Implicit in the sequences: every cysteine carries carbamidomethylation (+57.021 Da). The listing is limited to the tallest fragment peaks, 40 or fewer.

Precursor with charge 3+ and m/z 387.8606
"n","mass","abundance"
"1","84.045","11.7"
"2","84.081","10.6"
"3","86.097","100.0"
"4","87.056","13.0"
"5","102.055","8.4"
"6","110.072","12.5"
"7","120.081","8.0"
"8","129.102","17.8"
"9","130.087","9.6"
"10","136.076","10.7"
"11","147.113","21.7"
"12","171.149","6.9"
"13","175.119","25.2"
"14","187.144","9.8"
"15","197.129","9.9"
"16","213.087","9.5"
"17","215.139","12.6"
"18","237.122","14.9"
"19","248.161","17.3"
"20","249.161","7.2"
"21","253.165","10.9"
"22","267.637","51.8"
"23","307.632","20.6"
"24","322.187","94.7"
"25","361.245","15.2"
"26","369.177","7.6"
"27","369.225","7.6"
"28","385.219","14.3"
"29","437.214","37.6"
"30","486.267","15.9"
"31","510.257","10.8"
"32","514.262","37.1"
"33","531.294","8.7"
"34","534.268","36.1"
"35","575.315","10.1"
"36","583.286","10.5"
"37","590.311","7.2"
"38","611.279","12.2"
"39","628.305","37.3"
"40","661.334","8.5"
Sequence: LRDENPDFR
How sure: high, 99%
Lower-ranked matches: none
Calculated mass: 1160.5574 Da
Precursor mass error: +2.2 ppm
Intensity explained: 66%
Bonds covered: 6 of 8
Source protein: Fatty acyl-CoA reductase 1 (Far1, Q922J9)
Protein positions: 68-76
Precursor neutral mass: 1160.560 Da
What each peak is: 84.045 (Imm-E-H2O) | 86.097 (Imm-L/I) | 87.056 (Imm-N) | 102.055 (Imm-E) | 120.081 (Imm-F) | 175.119 (y1) | 213.087 (PD internal) | 253.165 (b2-NH3) | 267.637 (y4++) | 322.187 (y2) | 385.219 (b3) | 437.214 (y3) | 486.267 (a4) | 514.262 (b4) | 534.268 (y4) | 611.279 (b5-NH3) | 628.305 (b5)

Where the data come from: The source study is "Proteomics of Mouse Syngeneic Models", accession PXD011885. The sample under study is from Mus musculus. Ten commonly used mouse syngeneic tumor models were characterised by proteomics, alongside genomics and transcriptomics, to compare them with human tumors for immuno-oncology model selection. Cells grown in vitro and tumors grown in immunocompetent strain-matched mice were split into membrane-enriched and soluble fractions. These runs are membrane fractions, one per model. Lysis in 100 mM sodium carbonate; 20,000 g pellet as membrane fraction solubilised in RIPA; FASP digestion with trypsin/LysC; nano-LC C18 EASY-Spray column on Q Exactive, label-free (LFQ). For digestion, trypsin was used. Measured on Q Exactive (HCD).